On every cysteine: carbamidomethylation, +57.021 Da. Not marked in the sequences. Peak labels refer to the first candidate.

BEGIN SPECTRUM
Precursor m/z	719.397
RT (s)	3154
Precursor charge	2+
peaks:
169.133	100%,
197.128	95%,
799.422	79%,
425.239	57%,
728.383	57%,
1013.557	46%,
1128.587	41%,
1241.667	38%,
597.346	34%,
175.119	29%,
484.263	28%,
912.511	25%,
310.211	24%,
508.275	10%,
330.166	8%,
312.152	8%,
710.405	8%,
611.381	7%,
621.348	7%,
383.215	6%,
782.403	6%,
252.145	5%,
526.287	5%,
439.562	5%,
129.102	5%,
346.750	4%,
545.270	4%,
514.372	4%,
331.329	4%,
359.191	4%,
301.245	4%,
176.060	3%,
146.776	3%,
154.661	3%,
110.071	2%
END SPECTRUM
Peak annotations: 110.071 Imm-H | 169.133 a2 | 175.119 y1 | 197.128 b2 | 310.211 b3 | 330.166 internal LDT | 383.215 y3 | 425.239 b4 | 484.263 y4 | 508.275 b5-H2O | 526.287 b5 | 597.346 y5 | 710.405 b7 | 728.383 y6 | 782.403 y7-NH3 | 799.422 y7 | 912.511 y8 | 1013.557 y9 | 1128.587 y10 | 1241.667 y11
Peptide candidates: {"PVLDTLAMLTAHR": "99%"}
Formula: C63H108N18O18S; Theoretical neutral mass: 1436.7810 Da; Backbone bonds with an ion: 10 of 12; Protein: Sodium channel modifier 1 (SCNM1, Q9BWG6); Organism: Homo sapiens; Observed mass: 1436.779 Da; Order taken from the database: P1-V2, A11-H12

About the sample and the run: Origin (species): Homo sapiens. The digestion used trypsin. Fragmentation: HCD.